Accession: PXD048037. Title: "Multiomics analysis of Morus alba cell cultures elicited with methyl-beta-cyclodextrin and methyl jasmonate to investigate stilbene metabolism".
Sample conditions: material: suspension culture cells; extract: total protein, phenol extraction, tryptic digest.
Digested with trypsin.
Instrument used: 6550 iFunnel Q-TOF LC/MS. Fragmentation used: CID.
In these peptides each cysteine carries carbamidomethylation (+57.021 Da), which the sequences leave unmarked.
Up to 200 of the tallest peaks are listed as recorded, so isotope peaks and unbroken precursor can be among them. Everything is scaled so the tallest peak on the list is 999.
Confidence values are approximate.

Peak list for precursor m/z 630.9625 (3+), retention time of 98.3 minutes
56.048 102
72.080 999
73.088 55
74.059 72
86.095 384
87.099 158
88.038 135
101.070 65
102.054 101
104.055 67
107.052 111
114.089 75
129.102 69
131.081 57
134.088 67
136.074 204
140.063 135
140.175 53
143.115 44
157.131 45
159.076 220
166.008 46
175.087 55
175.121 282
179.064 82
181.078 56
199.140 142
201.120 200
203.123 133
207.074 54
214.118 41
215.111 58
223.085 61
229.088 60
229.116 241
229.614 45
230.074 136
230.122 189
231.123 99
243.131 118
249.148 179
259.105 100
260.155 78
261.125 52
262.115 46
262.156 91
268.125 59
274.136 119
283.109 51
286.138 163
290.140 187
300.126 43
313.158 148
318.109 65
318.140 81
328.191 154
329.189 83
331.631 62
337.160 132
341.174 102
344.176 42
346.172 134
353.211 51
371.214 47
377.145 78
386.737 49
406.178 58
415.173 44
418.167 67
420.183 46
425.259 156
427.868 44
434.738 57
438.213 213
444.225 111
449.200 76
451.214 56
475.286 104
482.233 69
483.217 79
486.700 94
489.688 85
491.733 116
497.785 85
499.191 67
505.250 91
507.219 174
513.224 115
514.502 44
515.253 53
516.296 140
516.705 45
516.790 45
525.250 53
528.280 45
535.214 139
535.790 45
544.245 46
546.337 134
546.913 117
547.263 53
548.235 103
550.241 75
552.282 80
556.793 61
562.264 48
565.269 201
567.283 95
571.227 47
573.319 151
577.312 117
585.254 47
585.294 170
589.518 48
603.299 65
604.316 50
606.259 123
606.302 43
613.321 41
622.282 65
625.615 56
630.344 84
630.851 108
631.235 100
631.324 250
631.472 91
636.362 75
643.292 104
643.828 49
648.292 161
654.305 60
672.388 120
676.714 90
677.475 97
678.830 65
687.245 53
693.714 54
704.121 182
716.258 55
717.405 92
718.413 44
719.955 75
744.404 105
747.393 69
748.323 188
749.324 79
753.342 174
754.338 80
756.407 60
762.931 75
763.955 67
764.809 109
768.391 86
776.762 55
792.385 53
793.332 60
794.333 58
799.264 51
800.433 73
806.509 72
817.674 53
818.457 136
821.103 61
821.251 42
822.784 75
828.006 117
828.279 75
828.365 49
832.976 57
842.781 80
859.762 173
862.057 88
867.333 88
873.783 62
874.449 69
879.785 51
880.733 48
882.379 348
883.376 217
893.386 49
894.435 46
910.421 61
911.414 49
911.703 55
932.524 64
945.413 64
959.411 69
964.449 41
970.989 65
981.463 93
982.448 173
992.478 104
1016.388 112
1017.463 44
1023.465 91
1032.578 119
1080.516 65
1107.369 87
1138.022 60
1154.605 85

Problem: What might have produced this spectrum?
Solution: SADNFLYVVEGMQFDR, probability 0.99

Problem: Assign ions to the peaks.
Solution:
y1	175.121
y2	290.140
y4	565.269
y6	753.342
y7	882.379
y8	981.463
y9	1080.516
y10²⁺	622.282
y11²⁺	678.830
b2	159.076
b5	535.214
b6	648.292
b8	910.421
y3-NH3	420.183
y4-H2O	547.263
y4-NH3	548.235
y4-H2O²⁺	274.136
b8-NH3	893.386
b9-NH3	992.478
a2	131.081
a5	507.219
internal-VEG	286.138
internal-EGM	318.109
internal-DNF	377.145
imm V	72.080
imm L/I	86.095
imm D	88.038
imm Q	101.070
imm E	102.054
imm M	104.055
imm Y	136.074
y6 13C	754.338
y7 13C	883.376

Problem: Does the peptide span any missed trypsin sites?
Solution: No site was missed.

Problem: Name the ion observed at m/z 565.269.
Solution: The peak at m/z 565.269 is assigned to y4, which represents the last 4 residues (QFDR), charge 1+.

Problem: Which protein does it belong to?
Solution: Chaperonin 60 subunit beta 2 (L484_005071, W9RVQ7, Morus notabilis), residues 239 to 254.